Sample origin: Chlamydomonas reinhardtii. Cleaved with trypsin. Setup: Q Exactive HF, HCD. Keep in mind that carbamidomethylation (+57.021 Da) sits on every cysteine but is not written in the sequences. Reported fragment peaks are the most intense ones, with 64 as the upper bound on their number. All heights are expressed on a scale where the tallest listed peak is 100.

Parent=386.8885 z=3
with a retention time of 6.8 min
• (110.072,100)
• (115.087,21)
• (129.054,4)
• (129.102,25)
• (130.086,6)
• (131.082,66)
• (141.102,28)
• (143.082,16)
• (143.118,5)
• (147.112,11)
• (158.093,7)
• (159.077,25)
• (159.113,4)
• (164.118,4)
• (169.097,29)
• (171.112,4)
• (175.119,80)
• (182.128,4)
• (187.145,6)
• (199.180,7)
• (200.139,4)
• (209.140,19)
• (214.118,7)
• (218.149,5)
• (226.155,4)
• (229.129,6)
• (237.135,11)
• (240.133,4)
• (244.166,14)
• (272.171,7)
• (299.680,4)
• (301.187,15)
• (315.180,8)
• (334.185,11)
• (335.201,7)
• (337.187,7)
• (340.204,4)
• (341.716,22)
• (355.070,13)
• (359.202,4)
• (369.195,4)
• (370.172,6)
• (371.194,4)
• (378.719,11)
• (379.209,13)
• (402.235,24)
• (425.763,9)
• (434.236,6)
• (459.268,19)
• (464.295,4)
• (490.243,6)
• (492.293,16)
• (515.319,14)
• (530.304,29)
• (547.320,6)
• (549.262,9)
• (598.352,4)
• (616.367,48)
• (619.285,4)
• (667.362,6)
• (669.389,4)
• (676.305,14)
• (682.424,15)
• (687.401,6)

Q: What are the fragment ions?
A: 110.07: H immonium; 158.09: y1-NH3; 175.12: y1; 209.14: a2; 214.12: AAA internal; 229.13: y2-NH3; 237.14: b2; 315.18: b6++; 334.19: y7++; 379.21: b4; 459.27: y5; 464.30: a5; 492.29: b5; 530.30: y6; 667.36: y7

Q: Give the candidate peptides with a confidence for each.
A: HVAALHAAAAAR
Estimated probability: 0.99
Alternative assignments: nothing close

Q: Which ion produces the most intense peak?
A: The peak at m/z 110.072 is H immonium: the immonium ion of histidine.

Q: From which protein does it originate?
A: MYND-type domain-containing protein (CHLRE_02g087000v5, A0A2K3E0Z5), residues 1255 to 1266.